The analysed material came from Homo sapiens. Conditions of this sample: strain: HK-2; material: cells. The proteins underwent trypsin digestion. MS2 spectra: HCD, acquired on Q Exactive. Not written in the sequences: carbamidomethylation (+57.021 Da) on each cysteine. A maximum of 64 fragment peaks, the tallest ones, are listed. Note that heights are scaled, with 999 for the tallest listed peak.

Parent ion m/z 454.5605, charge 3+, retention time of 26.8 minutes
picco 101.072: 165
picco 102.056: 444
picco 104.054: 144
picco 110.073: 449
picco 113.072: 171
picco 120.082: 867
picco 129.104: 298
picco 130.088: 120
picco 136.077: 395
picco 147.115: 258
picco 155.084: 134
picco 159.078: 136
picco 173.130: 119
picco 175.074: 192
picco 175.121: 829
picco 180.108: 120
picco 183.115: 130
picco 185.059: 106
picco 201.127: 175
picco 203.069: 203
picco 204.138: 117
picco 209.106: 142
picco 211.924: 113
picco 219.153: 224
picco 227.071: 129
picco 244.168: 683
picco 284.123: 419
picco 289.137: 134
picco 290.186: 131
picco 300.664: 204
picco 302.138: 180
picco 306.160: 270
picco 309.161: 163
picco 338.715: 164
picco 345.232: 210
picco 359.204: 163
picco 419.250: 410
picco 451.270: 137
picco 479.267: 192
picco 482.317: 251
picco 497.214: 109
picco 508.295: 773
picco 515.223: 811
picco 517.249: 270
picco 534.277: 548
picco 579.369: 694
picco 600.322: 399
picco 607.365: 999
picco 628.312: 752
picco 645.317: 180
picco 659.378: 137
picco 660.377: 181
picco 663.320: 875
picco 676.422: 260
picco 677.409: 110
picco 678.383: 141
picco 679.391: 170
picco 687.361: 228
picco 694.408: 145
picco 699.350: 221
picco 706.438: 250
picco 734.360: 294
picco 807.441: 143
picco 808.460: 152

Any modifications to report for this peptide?
Modifications to report: none.

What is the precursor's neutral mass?
The value is 1360.660 Da, the product of (m/z − 1.00728) and 3.

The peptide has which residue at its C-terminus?
R (arginine).

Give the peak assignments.
y1 at 175.121, y2 at 306.160, y3 at 419.250, y4 at 534.277, y5 at 663.320, y6 at 734.360, b4 at 515.223, b5 at 628.312, b6 at 699.350, y2-NH3 at 289.137, y4-NH3 at 517.249, b4-H2O at 497.214, a1 at 102.056, M immonium at 104.054

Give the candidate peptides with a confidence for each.
ERDNLAEDIMR
Estimated confidence: 99%

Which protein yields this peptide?
Vimentin (VIM, P08670), residues 174 to 184.